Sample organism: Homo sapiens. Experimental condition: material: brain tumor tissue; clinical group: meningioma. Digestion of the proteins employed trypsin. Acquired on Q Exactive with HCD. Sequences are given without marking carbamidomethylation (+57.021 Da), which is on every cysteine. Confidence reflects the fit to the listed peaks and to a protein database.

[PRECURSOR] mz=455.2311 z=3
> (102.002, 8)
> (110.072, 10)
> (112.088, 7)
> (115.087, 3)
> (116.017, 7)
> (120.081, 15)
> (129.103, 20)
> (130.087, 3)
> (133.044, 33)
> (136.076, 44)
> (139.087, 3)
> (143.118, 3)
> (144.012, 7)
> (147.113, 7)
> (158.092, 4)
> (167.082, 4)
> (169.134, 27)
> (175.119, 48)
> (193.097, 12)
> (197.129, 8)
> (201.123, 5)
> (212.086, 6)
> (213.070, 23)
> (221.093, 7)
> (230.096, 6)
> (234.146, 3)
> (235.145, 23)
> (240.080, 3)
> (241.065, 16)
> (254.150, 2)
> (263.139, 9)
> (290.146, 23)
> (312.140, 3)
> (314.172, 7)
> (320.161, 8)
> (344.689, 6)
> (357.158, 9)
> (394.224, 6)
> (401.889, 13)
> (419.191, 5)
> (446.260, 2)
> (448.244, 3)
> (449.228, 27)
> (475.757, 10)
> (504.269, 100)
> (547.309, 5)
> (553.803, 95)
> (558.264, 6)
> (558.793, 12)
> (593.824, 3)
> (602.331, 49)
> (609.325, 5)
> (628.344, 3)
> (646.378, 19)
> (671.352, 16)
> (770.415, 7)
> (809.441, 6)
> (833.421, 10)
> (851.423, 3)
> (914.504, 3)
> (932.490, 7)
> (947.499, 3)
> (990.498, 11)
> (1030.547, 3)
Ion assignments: y1 (175.119), y2 (290.146), y3 (419.191), y5 2+ (344.689), y6 2+ (394.224), y7 2+ (475.757), y8 2+ (504.269), y9 2+ (553.803), y10 2+ (602.331), y10 3+ (401.889), b3 (357.158), y1-NH3 (158.092), y4-NH3 (558.264), y5-NH3 (671.352), y6-NH3 (770.415), y7-H2O (932.490), y8-NH3 (990.498), y10-NH3 2+ (593.824), b2-H2O (240.080), a1 (133.044), a2 (230.096), parent-H2O 3+ (449.228), int. PV-CO (169.134), int. GY-CO (193.097), int. PV (197.129), int. GY (221.093), int. YV-CO (235.145), int. PVG (254.150), int. YV (263.139), int. VGY (320.161), immonium R-NH3 (112.088), immonium Y (136.076)
Plausible peptides:
* CPVGYVLREDR, 0.99
Precursor error: +0.0 ppm | Explained intensity: 74% | Backbone bonds with an ion: 9 of 10 | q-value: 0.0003